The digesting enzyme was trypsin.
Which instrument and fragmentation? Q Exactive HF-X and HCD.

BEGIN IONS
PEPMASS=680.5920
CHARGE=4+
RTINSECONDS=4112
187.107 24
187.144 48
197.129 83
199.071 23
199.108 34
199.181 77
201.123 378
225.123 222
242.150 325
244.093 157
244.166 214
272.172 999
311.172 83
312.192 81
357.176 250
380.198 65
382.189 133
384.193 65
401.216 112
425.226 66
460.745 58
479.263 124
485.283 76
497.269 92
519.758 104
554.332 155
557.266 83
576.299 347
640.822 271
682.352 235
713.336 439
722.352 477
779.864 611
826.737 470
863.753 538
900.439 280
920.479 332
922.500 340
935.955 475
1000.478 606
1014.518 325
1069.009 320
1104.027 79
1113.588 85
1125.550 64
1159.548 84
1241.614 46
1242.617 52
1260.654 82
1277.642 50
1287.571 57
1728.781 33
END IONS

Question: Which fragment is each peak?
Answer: 272.172 = y(2) +PR, 401.216 = y(3) +E, 519.758 = y(8)++, 576.299 = y(9)++ +L, 640.822 = y(10)++ +E, 722.352 = y(11)++ +Y, 779.864 = y(12)++ +D, 900.439 = y(14)++ +LQ, 935.955 = y(15)++ +A, 1000.478 = y(16)++ +E, 1069.009 = y(17)++ +H, 1125.550 = y(18)++ +L, 826.737 = y(20)+++ +DL, 242.150 = b(2) +LQ, 357.176 = b(3) +D, 425.226 = b(7)++, 920.479 = b(8) +A, 460.745 = b(8)++, 225.123 = b(2)-NH3, 201.123 = int LS, 244.093 = int QD, 479.263 = int DLLH, 485.283 = int LSQR

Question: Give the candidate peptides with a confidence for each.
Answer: LQDLLHEALQDYELSQRHEEPR (confidence 99%)

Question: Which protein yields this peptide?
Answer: Steroid hormone receptor ERR2 (Esrrb, Q61539), residues 366 to 387.